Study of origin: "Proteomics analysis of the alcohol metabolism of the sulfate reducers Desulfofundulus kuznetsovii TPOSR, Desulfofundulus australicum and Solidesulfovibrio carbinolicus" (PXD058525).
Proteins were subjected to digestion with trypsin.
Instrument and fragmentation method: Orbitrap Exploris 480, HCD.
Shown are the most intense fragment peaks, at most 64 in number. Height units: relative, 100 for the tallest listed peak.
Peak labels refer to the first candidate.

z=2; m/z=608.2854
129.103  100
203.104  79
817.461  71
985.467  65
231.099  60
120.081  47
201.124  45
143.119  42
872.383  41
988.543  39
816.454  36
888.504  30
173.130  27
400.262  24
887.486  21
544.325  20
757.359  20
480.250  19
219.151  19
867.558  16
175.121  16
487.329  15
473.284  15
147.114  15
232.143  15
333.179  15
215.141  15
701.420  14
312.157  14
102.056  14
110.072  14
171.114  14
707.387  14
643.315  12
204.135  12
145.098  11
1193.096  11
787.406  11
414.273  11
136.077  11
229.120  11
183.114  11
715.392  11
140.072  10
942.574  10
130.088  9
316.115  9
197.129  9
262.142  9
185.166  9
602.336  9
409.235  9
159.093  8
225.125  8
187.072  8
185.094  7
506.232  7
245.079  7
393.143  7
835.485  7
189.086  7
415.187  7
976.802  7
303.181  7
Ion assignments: 102.056: Imm-E, 120.081: Imm-F, 129.103: y1-H2O, 130.088: y1-NH3, 136.077: Imm-Y, 147.114: y1, 203.104: a2, 231.099: b2, 262.142: y2, 333.179: y3, 393.143: internal-DNY, 480.250: y4, 506.232: internal-LDNY, 643.315: y5, 757.359: y6, 872.383: y7, 985.467: y8
Candidate: TELDNYFADK
Probability correct: 99%
Competing matches: none close
Elemental formula: C54H78N12O20
Share of listed intensity explained: 41%
Bonds covered: 8 of 9
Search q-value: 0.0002
Source protein: Heme biosynthesis protein HemY (C3Y92_03445, A0A4P6HH80)
Residues: 10-19
Observed mass: 1214.556 Da